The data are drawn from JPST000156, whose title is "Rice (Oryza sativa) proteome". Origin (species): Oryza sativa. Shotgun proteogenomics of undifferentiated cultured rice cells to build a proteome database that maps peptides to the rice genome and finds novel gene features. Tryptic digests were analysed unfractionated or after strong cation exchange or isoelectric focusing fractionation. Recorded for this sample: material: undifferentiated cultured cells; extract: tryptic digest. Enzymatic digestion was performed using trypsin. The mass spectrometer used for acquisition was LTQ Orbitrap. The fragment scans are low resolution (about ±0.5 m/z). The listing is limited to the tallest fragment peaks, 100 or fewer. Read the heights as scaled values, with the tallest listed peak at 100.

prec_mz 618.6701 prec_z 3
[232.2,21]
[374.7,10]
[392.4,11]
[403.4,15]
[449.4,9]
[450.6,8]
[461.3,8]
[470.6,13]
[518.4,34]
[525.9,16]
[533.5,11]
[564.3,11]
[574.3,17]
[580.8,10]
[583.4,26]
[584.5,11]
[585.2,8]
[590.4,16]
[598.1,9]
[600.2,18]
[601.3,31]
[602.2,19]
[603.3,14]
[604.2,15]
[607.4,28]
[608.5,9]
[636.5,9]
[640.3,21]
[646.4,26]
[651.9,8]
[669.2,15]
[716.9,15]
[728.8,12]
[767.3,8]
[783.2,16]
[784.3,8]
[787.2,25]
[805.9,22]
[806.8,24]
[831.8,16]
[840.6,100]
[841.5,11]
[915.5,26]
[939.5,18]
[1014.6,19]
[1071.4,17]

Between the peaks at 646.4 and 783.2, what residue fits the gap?
The match is histidine (H): gap 136.8, residue mass 137.1.

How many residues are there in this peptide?
16 amino acid residues.

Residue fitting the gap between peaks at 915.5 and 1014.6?
Spacing 99.1 -> valine (V), residue mass 99.1.

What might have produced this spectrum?
  RIEAIGFQVGHQLTER | very strong

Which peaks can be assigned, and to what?
840.6 → y7 or b15++
518.4 → y4
583.4 → b5
646.4 → y5
915.5 → b8
640.3 → b6
1014.6 → b9
939.5 → y8
783.2 → y6
669.2 → b12++
728.8 → y13++
392.4 → y6++
584.5 → b5 isotope
636.5 → y11++
449.4 → b8-H2O++
784.3 → y6 isotope

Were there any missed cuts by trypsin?
The peptide has 1, after R1.

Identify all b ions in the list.
b5, b6, b8, b9 and b12.

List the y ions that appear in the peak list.
y4, y5, y6, y8, y11 and y13.

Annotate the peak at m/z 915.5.
The annotation at m/z 915.5 is b8, which stands for the first 8 residues (RIEAIGFQ), charge 1+.